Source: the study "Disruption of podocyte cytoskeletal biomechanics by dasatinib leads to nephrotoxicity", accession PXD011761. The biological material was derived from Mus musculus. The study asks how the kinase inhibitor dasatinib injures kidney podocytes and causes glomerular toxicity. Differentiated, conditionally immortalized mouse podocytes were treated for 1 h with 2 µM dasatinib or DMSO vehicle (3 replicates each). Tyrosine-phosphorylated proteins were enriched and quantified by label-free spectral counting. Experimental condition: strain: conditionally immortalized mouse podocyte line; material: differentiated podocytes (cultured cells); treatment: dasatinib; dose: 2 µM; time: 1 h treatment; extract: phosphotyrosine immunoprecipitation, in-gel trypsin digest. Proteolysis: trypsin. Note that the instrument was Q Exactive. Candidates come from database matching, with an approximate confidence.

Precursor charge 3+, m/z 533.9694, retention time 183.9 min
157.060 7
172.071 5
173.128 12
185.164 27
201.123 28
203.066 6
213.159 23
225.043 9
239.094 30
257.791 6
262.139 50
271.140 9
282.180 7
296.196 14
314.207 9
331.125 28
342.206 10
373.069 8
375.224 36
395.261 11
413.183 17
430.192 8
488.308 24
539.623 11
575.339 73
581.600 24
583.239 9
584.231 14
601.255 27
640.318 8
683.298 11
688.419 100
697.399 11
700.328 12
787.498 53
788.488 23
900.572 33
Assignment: SDQVNGVLVLSLLDK (high)
Modifications: none
Formula: C70H122N18O24
Calculated monoisotopic mass: 1598.8879 Da
Cleavages seen: 11 of 14
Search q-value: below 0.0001
From protein: Caveolae-associated protein 1 (Cavin1, O54724)
Protein positions: 48-62
Observed mass: 1598.886 Da
Order taken from the database: S1-D2, N5-G6, D14-K15
Matched peaks: 172.071 -> int NG; 173.128 -> int LS-28; 185.164 -> int VL-28; 201.123 -> int LS; 203.066 -> b2; 213.159 -> int VL; 262.139 -> y2; 271.140 -> int VNG; 296.196 -> int LSL-18; 314.207 -> int LSL; 331.125 -> b3; 375.224 -> y3; 430.192 -> b4; 488.308 -> y4; 575.339 -> y5; 583.239 -> b6-18; 584.231 -> b6-17; 601.255 -> b6; 683.298 -> b7-17; 688.419 -> y6; 700.328 -> b7; 787.498 -> y7; 900.572 -> y8